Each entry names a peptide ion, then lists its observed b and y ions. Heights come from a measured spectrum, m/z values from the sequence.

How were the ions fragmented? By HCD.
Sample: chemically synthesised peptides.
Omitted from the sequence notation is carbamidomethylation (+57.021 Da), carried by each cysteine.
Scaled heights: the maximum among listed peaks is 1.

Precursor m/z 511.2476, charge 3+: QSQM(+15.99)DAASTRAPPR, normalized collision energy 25
216.098 0.05 b2; 349.209 0.05 y6++; 392.725 0.32 y7++; 428.243 0.42 y8++; 463.762 0.58 y9++; 521.275 1.00 y10++
594.793 0.84 y11++; 658.822 0.37 y12++; 702.338 0.26 y13++

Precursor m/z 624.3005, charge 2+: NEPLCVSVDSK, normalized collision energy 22
234.145 0.03 y2; 244.093 0.28 b2; 341.146 0.02 b3; 349.172 0.02 y3; 454.230 0.02 b4; 502.758 1.00 y9++
535.272 0.06 y5; 567.279 0.03 y10++; 634.341 0.03 y6; 713.329 0.01 b6; 794.371 0.08 y7; 907.455 0.02 y8
1004.508 0.66 y9; 1014.456 0.01 b9

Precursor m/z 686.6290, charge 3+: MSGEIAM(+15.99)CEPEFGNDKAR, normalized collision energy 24
175.119 0.02 y1; 219.080 0.20 b2; 246.156 0.01 y2; 276.101 0.04 b3; 330.675 0.03 y6++; 374.251 0.04 y3
404.209 0.05 y7++; 405.144 0.22 b4; 517.257 0.21 y9++; 518.228 0.09 b5; 581.778 0.04 y10++; 589.265 0.05 b6
603.321 0.01 y5; 660.342 0.09 y6; 661.793 0.17 y11++; 735.311 0.36 y12++; 736.300 0.05 b7; 770.830 1.00 y13++
807.411 0.07 y7; 827.372 0.47 y14++; 891.893 0.09 y15++; 896.331 0.02 b8; 920.404 0.65 y16++; 936.453 0.02 y8
963.920 0.72 y17++; 1025.374 0.03 b9; 1033.506 0.23 y9; 1162.549 0.02 y10; 1251.469 0.01 b11; 1322.579 0.02 y11

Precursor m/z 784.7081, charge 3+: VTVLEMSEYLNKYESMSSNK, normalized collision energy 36
147.113 0.26 y1; 201.123 1.00 b2; 261.156 0.39 y2; 300.192 0.11 b3; 348.188 0.29 y3; 435.220 0.46 y4
537.250 0.04 y9++; 566.260 0.16 y5; 594.272 0.04 y10++; 650.814 0.05 y11++; 653.292 0.41 y6; 732.345 0.06 y12++
782.335 0.30 y7; 840.383 0.16 y14++; 905.903 0.13 y15++; 945.398 0.46 y8; 970.424 0.13 y16++; 1026.966 0.07 y17++
1073.493 0.20 y9; 1187.536 0.43 y10; 1300.620 0.26 y11; 1463.683 0.11 y12; 1592.726 0.08 y13; 1679.758 0.09 y14

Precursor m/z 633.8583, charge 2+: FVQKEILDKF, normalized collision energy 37
166.086 1.00 y1; 247.144 0.59 b2; 294.181 0.87 y2; 375.203 0.53 b3; 409.208 0.46 y3; 503.298 0.18 b4
522.292 0.34 y4; 560.324 0.15 y9++; 632.340 0.74 b5; 635.376 0.15 y5; 745.424 0.50 b6; 764.419 0.22 y6
858.508 0.13 b7; 892.514 0.41 y7; 973.535 0.12 b8; 1020.572 0.18 y8

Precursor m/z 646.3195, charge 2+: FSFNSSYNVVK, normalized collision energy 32
147.113 0.27 y1; 235.108 0.68 b2; 246.181 0.29 y2; 345.250 0.14 y3; 382.176 0.02 b3; 459.293 0.23 y4
496.219 0.03 b4; 529.269 0.02 y9++; 583.251 0.02 b5; 622.356 0.27 y5; 709.388 0.41 y6; 796.420 0.91 y7
910.463 1.00 y8; 1057.531 0.58 y9; 1144.563 0.37 y10

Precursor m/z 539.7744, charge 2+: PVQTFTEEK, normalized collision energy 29
147.113 0.09 y1; 197.128 0.52 b2; 276.155 0.15 y2; 325.187 0.23 b3; 405.198 0.05 y3; 426.235 0.06 b4
441.714 0.02 y7++; 491.248 0.02 y8++; 506.246 0.14 y4; 573.303 0.01 b5; 653.314 0.16 y5; 674.351 0.02 b6
754.362 0.46 y6; 803.393 0.03 b7; 882.420 1.00 y7; 932.436 0.02 b8; 981.489 0.37 y8

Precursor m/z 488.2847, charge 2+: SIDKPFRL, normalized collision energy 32
132.102 0.06 y1; 201.123 0.17 b2; 266.666 0.03 y4++; 288.203 0.02 y2; 316.150 0.06 b3; 330.713 0.09 y5++
388.227 0.10 y6++; 422.737 0.05 b7++; 435.271 0.04 y3; 444.769 0.06 y7++; 532.324 1.00 y4; 660.419 0.39 y5
775.446 0.73 y6

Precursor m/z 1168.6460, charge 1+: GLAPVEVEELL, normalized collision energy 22
438.271 0.02 b5; 567.314 0.11 b6; 602.340 0.03 y5; 666.382 0.34 b7; 731.382 0.06 y6; 795.425 0.23 b8
924.467 0.56 b9; 927.503 0.35 y8; 998.540 0.12 y9; 1037.551 1.00 b10